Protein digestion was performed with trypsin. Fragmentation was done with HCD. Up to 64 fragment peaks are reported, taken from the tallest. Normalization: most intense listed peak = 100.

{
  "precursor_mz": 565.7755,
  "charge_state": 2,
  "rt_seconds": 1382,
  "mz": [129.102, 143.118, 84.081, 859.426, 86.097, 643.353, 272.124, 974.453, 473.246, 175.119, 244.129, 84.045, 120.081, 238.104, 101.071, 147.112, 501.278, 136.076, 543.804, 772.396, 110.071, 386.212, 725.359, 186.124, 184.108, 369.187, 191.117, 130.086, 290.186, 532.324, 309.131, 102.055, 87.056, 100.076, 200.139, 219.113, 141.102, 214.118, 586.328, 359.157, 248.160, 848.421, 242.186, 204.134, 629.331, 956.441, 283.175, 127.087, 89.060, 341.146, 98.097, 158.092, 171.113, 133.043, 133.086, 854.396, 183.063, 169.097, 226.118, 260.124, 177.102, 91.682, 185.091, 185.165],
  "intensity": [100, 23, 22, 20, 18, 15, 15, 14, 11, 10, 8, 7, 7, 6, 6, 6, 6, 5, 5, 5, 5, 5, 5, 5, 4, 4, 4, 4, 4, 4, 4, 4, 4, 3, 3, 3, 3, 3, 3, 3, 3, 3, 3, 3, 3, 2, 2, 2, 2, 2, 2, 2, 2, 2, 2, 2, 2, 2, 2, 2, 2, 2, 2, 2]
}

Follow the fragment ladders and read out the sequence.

The precursor ion (m/z 565.7755, charge 2+) has a neutral mass of 1129.536 Da.

y ions read from the C-terminal end; the starting point is water plus a proton (19.018):
y1 175.119: +156.101 = R
y3 386.212: +211.093 = a gap that fits N + P (order open)
y4 473.246: +87.034 = S
y5 586.328: +113.082 = L/I
y6 643.353: +57.025 = G
y7 772.396: +129.043 = E
y8 859.426: +87.030 = S
y9 974.453: +115.027 = D
Remaining mass between the last y ion and MH+: 156.09 = V with the terminal +57.02

b ladder, read from the N-terminal end, beginning with a proton (1.007):
b2 272.124: +271.117 = a gap that fits D + R (order open)
b3 359.157: +87.033 = S
b(n) 956.441: +597.284 = residues left unassigned
Remaining mass between the last b ion and MH+ - H2O: 156.09 = R

So far the sequence reads (cam)-VDSEGLS{211.093}R, with masses in place of the unread parts. I and L are not distinguished.

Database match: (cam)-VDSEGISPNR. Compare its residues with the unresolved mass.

Gap 211.093 -> PN (211.096)
The whole peptide comes to 1129.536 Da, against 1129.536 measured.

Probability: 85%
Fragment annotation: 84.045 is E-H2O immonium, 86.097 is L/I immonium, 87.056 is N immonium, 102.055 is E immonium, 129.102 is a1, 143.118 is int(GI-CO), 158.092 is y1-NH3, 171.113 is int(GI), 175.119 is y1, 185.091 is int(SP), 244.129 is a2, 272.124 is b2, 341.146 is b3-H2O, 359.157 is b3, 369.187 is y3-NH3, 386.212 is y3, 473.246 is y4, 586.328 is y5, 643.353 is y6, 772.396 is y7, 859.426 is y8, 956.441 is b9, 974.453 is y9